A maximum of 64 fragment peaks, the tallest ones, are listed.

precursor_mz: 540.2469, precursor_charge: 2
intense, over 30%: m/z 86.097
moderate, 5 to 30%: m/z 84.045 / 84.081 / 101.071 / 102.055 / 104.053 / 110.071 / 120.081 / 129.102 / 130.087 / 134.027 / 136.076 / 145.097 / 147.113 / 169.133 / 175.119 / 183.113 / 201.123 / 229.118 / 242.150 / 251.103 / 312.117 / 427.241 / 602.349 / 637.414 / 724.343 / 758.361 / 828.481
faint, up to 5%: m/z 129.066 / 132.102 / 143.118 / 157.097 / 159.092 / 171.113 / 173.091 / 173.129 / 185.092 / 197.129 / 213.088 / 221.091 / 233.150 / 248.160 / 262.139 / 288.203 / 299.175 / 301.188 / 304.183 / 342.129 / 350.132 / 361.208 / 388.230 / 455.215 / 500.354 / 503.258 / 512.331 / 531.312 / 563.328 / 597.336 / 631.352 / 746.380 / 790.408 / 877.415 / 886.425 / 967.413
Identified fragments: 84.081 Imm-K-NH3, 104.053 Imm-M, 129.102 y1-H2O, 130.087 y1-NH3, 134.027 a1, 147.113 y1, 262.139 y2, 361.208 y3, 531.312 y5, 602.349 y6, 790.408 y8
Best match: C[Carboxymethyl]GAGMAAVVDK
ID confidence: very likely
Calculated mass: 1078.4787 Da
Precursor error: +0.5 ppm
Share of listed intensity explained: 19%
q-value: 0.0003
Neutral mass: 1078.479 Da
Cleavage: one end was not made by the enzyme

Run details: The study covers Callithrix jacchus and Mus musculus. Recorded for this sample: health: normal; time: adult; extract: postsynaptic density fraction. Protein cleavage by trypsin. The mass spectrometer used was Q Exactive HF-X, with HCD as the fragmentation method.